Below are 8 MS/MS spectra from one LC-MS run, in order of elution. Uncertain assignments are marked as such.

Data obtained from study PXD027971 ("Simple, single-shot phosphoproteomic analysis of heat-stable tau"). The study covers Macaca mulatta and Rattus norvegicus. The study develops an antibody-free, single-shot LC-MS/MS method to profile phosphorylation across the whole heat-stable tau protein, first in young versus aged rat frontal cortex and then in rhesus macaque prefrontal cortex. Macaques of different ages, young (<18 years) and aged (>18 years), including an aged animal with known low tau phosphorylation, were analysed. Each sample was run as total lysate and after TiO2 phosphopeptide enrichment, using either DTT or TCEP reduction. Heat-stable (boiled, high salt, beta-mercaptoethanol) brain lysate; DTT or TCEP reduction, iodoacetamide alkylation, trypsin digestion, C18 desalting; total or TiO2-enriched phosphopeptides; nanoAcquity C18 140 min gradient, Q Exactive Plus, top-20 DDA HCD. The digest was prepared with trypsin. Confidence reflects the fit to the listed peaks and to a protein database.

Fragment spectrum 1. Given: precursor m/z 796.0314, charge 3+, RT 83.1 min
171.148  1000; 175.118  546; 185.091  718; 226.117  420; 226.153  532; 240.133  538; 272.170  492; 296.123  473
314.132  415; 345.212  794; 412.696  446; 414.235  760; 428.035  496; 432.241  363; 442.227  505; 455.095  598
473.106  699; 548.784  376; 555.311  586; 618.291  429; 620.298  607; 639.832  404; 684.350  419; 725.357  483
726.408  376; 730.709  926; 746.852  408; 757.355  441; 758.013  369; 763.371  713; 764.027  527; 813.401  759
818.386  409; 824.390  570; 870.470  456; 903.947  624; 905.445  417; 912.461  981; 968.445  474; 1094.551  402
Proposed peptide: SPEKIEEVLS[Phospho]PEGSPSKS[Phospho]PTK
ID confidence: medium
Alternative assignments: SPEKIEEVLS[Phospho]PEGSPS[Phospho]KSPTK [very low]
The peaks do not settle the modification site.
Fragment assignments, assuming the first:
171.148  1000 = ?; 175.118  546 = ?; 185.091  718 = b2; 226.117  420 = ?; 226.153  532 = ?; 240.133  538 = ?; 272.170  492 = ?; 296.123  473 = b3-H2O
314.132  415 = b3; 345.212  794 = y3; 412.696  446 = y7^2+; 414.235  760 = y4-H3PO4; 428.035  496 = ?; 432.241  363 = ?; 442.227  505 = b4; 455.095  598 = ?
473.106  699 = ?; 548.784  376 = y11-H3PO4^2+; 555.311  586 = b5; 618.291  429 = ?; 620.298  607 = ?; 639.832  404 = ?; 684.350  419 = b6; 725.357  483 = ?
726.408  376 = y7-H3PO4; 730.709  926 = ?; 746.852  408 = ?; 757.355  441 = ?; 758.013  369 = ?; 763.371  713 = precursor-H3PO4^3+; 764.027  527 = ?; 813.401  759 = b7
818.386  409 = ?; 824.390  570 = y7; 870.470  456 = y9-H3PO4; 903.947  624 = ?; 905.445  417 = ?; 912.461  981 = b8; 968.445  474 = y9; 1094.551  402 = ?

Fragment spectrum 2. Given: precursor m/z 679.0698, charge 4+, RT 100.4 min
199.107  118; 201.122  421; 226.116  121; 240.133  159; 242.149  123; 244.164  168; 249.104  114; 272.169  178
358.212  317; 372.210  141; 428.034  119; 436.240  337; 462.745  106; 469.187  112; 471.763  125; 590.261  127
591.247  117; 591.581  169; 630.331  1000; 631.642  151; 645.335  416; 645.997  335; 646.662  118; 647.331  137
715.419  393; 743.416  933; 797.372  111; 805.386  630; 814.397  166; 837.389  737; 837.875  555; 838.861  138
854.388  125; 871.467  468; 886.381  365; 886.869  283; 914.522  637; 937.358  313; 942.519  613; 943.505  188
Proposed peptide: TARPFGIQAPGGTSQM[Oxidation]ERS[Phospho]PMLER
ID confidence: low
Alternative assignments: TARPFGIQAPGGTS[Phospho]QM[Oxidation]ERSPMLER [very low]; TARPFGIQAPGGT[Phospho]SQM[Oxidation]ERSPMLER [very low]
The peaks do not settle the modification site.
Fragment assignments, assuming the first:
199.107  118 = ?; 201.122  421 = ?; 226.116  121 = internal APG; 240.133  159 = ?; 242.149  123 = internal IQ; 244.164  168 = ?; 249.104  114 = ?; 272.169  178 = ?
358.212  317 = ?; 372.210  141 = b7^2+; 428.034  119 = ?; 436.240  337 = b8^2+; 462.745  106 = b9-H2O^2+; 469.187  112 = ?; 471.763  125 = b9^2+; 590.261  127 = ?
591.247  117 = y15^3+; 591.581  169 = y15^3+ M+1; 630.331  1000 = b6; 631.642  151 = ?; 645.335  416 = y5; 645.997  335 = ?; 646.662  118 = ?; 647.331  137 = ?
715.419  393 = a7; 743.416  933 = b7; 797.372  111 = ?; 805.386  630 = ?; 814.397  166 = ?; 837.389  737 = y15-H3PO4^2+; 837.875  555 = ?; 838.861  138 = ?
854.388  125 = ?; 871.467  468 = b8; 886.381  365 = y15^2+; 886.869  283 = ?; 914.522  637 = ?; 937.358  313 = ?; 942.519  613 = b9; 943.505  188 = ?

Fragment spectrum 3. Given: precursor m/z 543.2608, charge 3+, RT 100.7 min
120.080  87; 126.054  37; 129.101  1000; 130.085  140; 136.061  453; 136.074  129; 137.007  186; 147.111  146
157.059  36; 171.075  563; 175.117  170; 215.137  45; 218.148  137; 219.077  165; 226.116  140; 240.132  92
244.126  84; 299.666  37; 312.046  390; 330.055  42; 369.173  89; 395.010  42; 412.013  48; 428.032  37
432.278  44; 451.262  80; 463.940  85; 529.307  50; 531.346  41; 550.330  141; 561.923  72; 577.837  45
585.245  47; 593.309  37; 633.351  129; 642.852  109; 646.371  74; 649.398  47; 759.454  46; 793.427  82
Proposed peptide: DMES[Phospho]PTKLDVTLAK
ID confidence: fairly high
Alternative assignments: DMESPT[Phospho]KLDVTLAK [very low]
The peaks do not settle the modification site.
Elemental formula: C66H115N16O27PS
Matched intensity: 34%
Fragment assignments, assuming the first:
120.080  87 = ?; 126.054  37 = ?; 129.101  1000 = y1-H2O; 130.085  140 = y1-NH3; 136.061  453 = ?; 136.074  129 = ?; 137.007  186 = ?; 147.111  146 = y1
157.059  36 = ?; 171.075  563 = ?; 175.117  170 = ?; 215.137  45 = ?; 218.148  137 = y2; 219.077  165 = a2; 226.116  140 = ?; 240.132  92 = ?
244.126  84 = ?; 299.666  37 = ?; 312.046  390 = ?; 330.055  42 = ?; 369.173  89 = ?; 395.010  42 = ?; 412.013  48 = ?; 428.032  37 = ?
432.278  44 = y4; 451.262  80 = ?; 463.940  85 = ?; 529.307  50 = ?; 531.346  41 = y5; 550.330  141 = ?; 561.923  72 = ?; 577.837  45 = y11-H3PO4^2+
585.245  47 = ?; 593.309  37 = ?; 633.351  129 = ?; 642.852  109 = ?; 646.371  74 = y6; 649.398  47 = ?; 759.454  46 = y7; 793.427  82 = ?

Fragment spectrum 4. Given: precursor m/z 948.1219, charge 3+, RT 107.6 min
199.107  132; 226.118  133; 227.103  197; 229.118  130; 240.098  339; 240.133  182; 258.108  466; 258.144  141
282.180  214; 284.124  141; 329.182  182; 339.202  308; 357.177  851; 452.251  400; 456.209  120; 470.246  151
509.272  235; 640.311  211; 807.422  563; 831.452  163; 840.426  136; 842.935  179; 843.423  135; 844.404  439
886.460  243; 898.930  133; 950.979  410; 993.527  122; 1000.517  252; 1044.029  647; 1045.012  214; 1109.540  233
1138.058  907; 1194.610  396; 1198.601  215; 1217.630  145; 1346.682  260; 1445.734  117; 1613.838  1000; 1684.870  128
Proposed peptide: TS[Phospho]SVLGMSVESAPAVEEEKGEELKQK
ID confidence: low
Alternative assignments: TSS[Phospho]VLGMSVESAPAVEEEKGEELKQK [very low]; T[Phospho]SSVLGMSVESAPAVEEEKGEELKQK [very low]
The peaks do not settle the modification site.
Fragment assignments, assuming the first:
199.107  132 = ?; 226.118  133 = ?; 227.103  197 = ?; 229.118  130 = internal VE; 240.098  339 = ?; 240.133  182 = internal APA; 258.108  466 = b3-H3PO4; 258.144  141 = y2-NH3
282.180  214 = ?; 284.124  141 = ?; 329.182  182 = ?; 339.202  308 = internal APAV; 357.177  851 = b4-H3PO4; 452.251  400 = ?; 456.209  120 = ?; 470.246  151 = ?
509.272  235 = ?; 640.311  211 = ?; 807.422  563 = y14^2+; 831.452  163 = y7; 840.426  136 = ?; 842.935  179 = y15^2+; 843.423  135 = ?; 844.404  439 = ?
886.460  243 = y16^2+; 898.930  133 = ?; 950.979  410 = y17^2+; 993.527  122 = ?; 1000.517  252 = y18^2+; 1044.029  647 = y19^2+; 1045.012  214 = ?; 1109.540  233 = y20^2+
1138.058  907 = y21^2+; 1194.610  396 = y22^2+; 1198.601  215 = ?; 1217.630  145 = y10; 1346.682  260 = y11; 1445.734  117 = y12; 1613.838  1000 = y14; 1684.870  128 = y15

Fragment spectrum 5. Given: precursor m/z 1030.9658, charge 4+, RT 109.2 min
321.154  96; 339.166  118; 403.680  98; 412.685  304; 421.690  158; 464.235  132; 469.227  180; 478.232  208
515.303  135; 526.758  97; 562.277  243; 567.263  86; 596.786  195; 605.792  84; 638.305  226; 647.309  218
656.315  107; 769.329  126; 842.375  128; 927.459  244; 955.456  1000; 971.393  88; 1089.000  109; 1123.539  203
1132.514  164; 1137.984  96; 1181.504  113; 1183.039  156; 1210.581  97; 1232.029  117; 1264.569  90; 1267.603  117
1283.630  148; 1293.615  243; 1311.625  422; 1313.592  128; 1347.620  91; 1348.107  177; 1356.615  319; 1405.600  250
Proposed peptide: SRGEHSSTLPASTPSYTSGTSPTSLSSLEEDSDSS[Phospho]PSRR
ID confidence: medium
Alternative assignments: SRGEHSSTLPASTPSYTSGTSPTSLSSLEEDSDS[Phospho]SPSRR [very low]
The peaks do not settle the modification site.
Fragment assignments, assuming the first:
321.154  96 = ?; 339.166  118 = ?; 403.680  98 = ?; 412.685  304 = b8-H2O^2+; 421.690  158 = b8^2+; 464.235  132 = ?; 469.227  180 = b9-H2O^2+; 478.232  208 = b9^2+
515.303  135 = y4; 526.758  97 = b10^2+; 562.277  243 = b11^2+; 567.263  86 = b5; 596.786  195 = b12-H2O^2+; 605.792  84 = b12^2+; 638.305  226 = ?; 647.309  218 = b13-H2O^2+
656.315  107 = b13^2+; 769.329  126 = y6; 842.375  128 = b8; 927.459  244 = a9; 955.456  1000 = b9; 971.393  88 = y8; 1089.000  109 = y21-H3PO4^2+; 1123.539  203 = b11
1132.514  164 = y22-H3PO4^2+; 1137.984  96 = y21^2+; 1181.504  113 = y22^2+; 1183.039  156 = y23-H3PO4^2+; 1210.581  97 = b12; 1232.029  117 = y23^2+; 1264.569  90 = y24-H3PO4^2+; 1267.603  117 = ?
1283.630  148 = a13; 1293.615  243 = b13-H2O; 1311.625  422 = b13; 1313.592  128 = ?; 1347.620  91 = ?; 1348.107  177 = ?; 1356.615  319 = y26-H3PO4^2+; 1405.600  250 = y26^2+

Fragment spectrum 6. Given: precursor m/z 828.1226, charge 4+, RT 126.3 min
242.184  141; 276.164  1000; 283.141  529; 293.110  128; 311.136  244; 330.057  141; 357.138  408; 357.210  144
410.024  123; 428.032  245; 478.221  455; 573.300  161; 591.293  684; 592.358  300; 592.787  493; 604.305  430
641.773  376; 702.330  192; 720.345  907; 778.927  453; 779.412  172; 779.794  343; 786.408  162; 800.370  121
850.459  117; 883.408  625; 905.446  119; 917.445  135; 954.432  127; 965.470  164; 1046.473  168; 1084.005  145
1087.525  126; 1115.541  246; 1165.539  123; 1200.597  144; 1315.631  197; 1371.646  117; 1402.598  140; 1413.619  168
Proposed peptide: YFETS[Phospho]ALKEEATKSIEPGSDYYELSDTR
ID confidence: very low
Alternative assignments: YFETSALKEEATKS[Phospho]IEPGSDYYELSDTR [very low]; YFET[Phospho]SALKEEATKSIEPGSDYYELSDTR [very low]; YFETSALKEEAT[Phospho]KSIEPGSDYYELSDTR [very low]
The peaks do not settle the modification site.
Fragment assignments, assuming the first:
242.184  141 = internal LK; 276.164  1000 = y2; 283.141  529 = a2; 293.110  128 = internal YE; 311.136  244 = b2; 330.057  141 = ?; 357.138  408 = internal PGSD; 357.210  144 = ?
410.024  123 = ?; 428.032  245 = ?; 478.221  455 = y4; 573.300  161 = y5-H2O; 591.293  684 = ?; 592.358  300 = ?; 592.787  493 = ?; 604.305  430 = ?
641.773  376 = ?; 702.330  192 = y6-H2O; 720.345  907 = y6; 778.927  453 = ?; 779.412  172 = ?; 779.794  343 = ?; 786.408  162 = ?; 800.370  121 = ?
850.459  117 = ?; 883.408  625 = y7; 905.446  119 = b16-H3PO4^2+; 917.445  135 = ?; 954.432  127 = b16^2+; 965.470  164 = ?; 1046.473  168 = y8; 1084.005  145 = ?
1087.525  126 = ?; 1115.541  246 = ?; 1165.539  123 = ?; 1200.597  144 = ?; 1315.631  197 = ?; 1371.646  117 = ?; 1402.598  140 = y12; 1413.619  168 = ?

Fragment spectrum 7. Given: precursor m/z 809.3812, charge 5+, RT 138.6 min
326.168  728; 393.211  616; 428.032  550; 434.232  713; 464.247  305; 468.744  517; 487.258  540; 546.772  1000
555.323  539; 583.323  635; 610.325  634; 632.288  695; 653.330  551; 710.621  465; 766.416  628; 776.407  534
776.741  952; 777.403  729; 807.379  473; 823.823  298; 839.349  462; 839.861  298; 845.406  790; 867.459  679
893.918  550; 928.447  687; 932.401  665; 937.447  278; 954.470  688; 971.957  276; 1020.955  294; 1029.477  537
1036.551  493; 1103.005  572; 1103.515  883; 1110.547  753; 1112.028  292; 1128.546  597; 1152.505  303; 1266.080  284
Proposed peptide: RPPSQSLTSSSLSSPDIFDS[Phospho]PSPEEDKEEHISLAHR
ID confidence: low
Alternative assignments: RPPSQSLTSSSLSSPDIFDSPS[Phospho]PEEDKEEHISLAHR [very low]
The peaks do not settle the modification site.
Fragment assignments, assuming the first:
326.168  728 = internal PDI; 393.211  616 = ?; 428.032  550 = ?; 434.232  713 = b8^2+; 464.247  305 = ?; 468.744  517 = b9-H2O^2+; 487.258  540 = ?; 546.772  1000 = ?
555.323  539 = ?; 583.323  635 = y5; 610.325  634 = y10^2+; 632.288  695 = ?; 653.330  551 = b6; 710.621  465 = ?; 766.416  628 = b7; 776.407  534 = ?
776.741  952 = ?; 777.403  729 = ?; 807.379  473 = ?; 823.823  298 = ?; 839.349  462 = ?; 839.861  298 = ?; 845.406  790 = y14^2+; 867.459  679 = b8
893.918  550 = ?; 928.447  687 = y16-H2O^2+; 932.401  665 = ?; 937.447  278 = y16^2+; 954.470  688 = ?; 971.957  276 = y17-H3PO4^2+; 1020.955  294 = y17^2+; 1029.477  537 = y18-H3PO4^2+
1036.551  493 = ?; 1103.005  572 = y19-H3PO4^2+; 1103.515  883 = y19-H3PO4^2+ M+1; 1110.547  753 = b11-H2O; 1112.028  292 = ?; 1128.546  597 = b11; 1152.505  303 = ?; 1266.080  284 = ?

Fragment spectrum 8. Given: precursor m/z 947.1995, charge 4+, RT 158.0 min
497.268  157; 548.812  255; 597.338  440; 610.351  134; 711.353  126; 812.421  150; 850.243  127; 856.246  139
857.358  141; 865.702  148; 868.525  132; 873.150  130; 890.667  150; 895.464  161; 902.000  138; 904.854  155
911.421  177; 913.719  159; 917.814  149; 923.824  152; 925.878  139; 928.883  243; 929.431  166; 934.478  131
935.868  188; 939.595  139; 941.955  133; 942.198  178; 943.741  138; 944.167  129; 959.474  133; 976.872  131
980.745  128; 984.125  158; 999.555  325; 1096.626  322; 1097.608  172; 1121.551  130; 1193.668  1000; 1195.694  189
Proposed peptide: EVGSLKDMS[Phospho]PLSETEMALGKDLT[Phospho]PPPETEVALIK
ID confidence: very low
Alternative assignments: EVGSLKDMS[Phospho]PLS[Phospho]ETEMALGKDLTPPPETEVALIK [very low]; EVGS[Phospho]LKDMSPLSETEMALGKDLT[Phospho]PPPETEVALIK [very low]; EVGSLKDMS[Phospho]PLSET[Phospho]EMALGKDLTPPPETEVALIK [very low]
The peaks do not settle the modification site.
Fragment assignments, assuming the first:
497.268  157 = ?; 548.812  255 = y10^2+; 597.338  440 = y11^2+; 610.351  134 = ?; 711.353  126 = ?; 812.421  150 = ?; 850.243  127 = ?; 856.246  139 = ?
857.358  141 = ?; 865.702  148 = ?; 868.525  132 = ?; 873.150  130 = ?; 890.667  150 = ?; 895.464  161 = ?; 902.000  138 = ?; 904.854  155 = ?
911.421  177 = ?; 913.719  159 = ?; 917.814  149 = ?; 923.824  152 = ?; 925.878  139 = ?; 928.883  243 = ?; 929.431  166 = b9-H3PO4; 934.478  131 = ?
935.868  188 = ?; 939.595  139 = ?; 941.955  133 = ?; 942.198  178 = ?; 943.741  138 = ?; 944.167  129 = ?; 959.474  133 = ?; 976.872  131 = ?
980.745  128 = ?; 984.125  158 = ?; 999.555  325 = y9; 1096.626  322 = y10; 1097.608  172 = ?; 1121.551  130 = ?; 1193.668  1000 = y11; 1195.694  189 = ?